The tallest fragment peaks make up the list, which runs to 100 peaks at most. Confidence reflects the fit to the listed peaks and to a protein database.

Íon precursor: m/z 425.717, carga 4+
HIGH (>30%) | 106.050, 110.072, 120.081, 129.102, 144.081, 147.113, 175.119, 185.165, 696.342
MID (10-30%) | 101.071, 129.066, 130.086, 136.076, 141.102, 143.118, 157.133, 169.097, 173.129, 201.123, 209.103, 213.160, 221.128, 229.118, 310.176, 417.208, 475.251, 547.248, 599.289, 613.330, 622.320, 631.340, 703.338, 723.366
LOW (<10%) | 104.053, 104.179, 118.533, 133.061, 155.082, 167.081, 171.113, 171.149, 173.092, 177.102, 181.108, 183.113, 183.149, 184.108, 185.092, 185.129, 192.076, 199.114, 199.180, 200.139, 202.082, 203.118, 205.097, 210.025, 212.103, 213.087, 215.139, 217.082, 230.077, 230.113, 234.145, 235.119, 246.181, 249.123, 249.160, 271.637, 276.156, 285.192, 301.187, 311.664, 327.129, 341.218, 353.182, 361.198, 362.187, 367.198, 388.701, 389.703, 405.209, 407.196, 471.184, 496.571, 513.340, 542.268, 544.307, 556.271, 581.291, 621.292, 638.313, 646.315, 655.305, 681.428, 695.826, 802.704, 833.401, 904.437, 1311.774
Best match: VLPN(+0.98)NSGIAHPGHTER (highly likely, 85%) / VLPNN(+0.98)SGIAHPGHTER (less likely, 10%)
The doubt is over which residue is modified.
Modifications: deamidation on N4
Share of listed intensity explained: 34%
What each peak is (first sequence): 175.119 [y1], 405.209 [y3], 542.268 [y4], 271.637 [y4++], 599.289 [y5], 696.342 [y6], 833.401 [y7], 417.208 [y7++], 904.437 [y8], 581.291 [y11++], 638.313 [y12++], 695.826 [y13++], 496.571 [y14+++], 213.160 [b2], 185.165 [a2], 327.129 [internal PN(+0.98)N], 471.184 [internal PN(+0.98)NSG], 110.072 [immonium H]

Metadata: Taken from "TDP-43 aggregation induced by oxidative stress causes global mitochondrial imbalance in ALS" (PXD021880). The sample is from Mus musculus. The peptides result from digestion with trypsin. Recorded on Q Exactive HF. The peak lists were processed by MaxQuant, which moves fragments of known charge to their 1+ m/z.